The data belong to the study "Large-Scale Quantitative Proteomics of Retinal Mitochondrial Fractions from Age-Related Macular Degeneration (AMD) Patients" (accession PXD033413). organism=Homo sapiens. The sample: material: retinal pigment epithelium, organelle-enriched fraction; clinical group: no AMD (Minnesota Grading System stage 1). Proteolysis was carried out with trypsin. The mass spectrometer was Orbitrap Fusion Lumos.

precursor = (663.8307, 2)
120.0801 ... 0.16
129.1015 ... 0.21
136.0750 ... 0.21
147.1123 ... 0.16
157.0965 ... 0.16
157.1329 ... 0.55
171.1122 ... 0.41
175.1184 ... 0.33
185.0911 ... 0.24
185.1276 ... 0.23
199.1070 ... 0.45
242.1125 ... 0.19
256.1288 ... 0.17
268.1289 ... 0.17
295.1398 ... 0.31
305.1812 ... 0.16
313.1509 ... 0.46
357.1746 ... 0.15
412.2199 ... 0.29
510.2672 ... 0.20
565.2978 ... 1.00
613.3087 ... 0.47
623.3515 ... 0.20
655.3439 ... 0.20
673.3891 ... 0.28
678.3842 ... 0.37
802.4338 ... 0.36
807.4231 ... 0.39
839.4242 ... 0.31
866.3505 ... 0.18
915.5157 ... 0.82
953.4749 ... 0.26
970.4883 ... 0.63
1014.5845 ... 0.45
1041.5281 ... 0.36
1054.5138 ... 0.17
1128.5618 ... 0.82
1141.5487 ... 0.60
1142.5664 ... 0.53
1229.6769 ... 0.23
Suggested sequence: TPSAYELPYGTK (near certain)
PTMs: none; Formula: C61H91N13O20; Theoretical neutral mass: 1325.6503 Da; Error: -2.6 ppm; Intensity explained: 49%; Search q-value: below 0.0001; Source protein: CMP-N-acetylneuraminate-beta-galactosamide-alpha-2,3-sialyltransferase 4 (ST3GAL4, Q11206); Protein positions: 80-91; Organism: Homo sapiens; Residues whose order the peaks leave open: P8-Y9, G10-T11
What each peak is: y1-H2O at 129.1015 | Imm-Y at 136.0750 | y1 at 147.1123 | int PS-CO at 157.0965 | a2 at 171.1122 | int PS at 185.0911 | b2 at 199.1070 | int PSA at 256.1288 | b3-H2O at 268.1289 | y3 at 305.1812 | b4 at 357.1746 | y5 at 565.2978 | y11^2 at 613.3087 | y6 at 678.3842 | y7 at 807.4231 | y8-NH3 at 953.4749 | y8 at 970.4883 | y9 at 1041.5281 | y10 at 1128.5618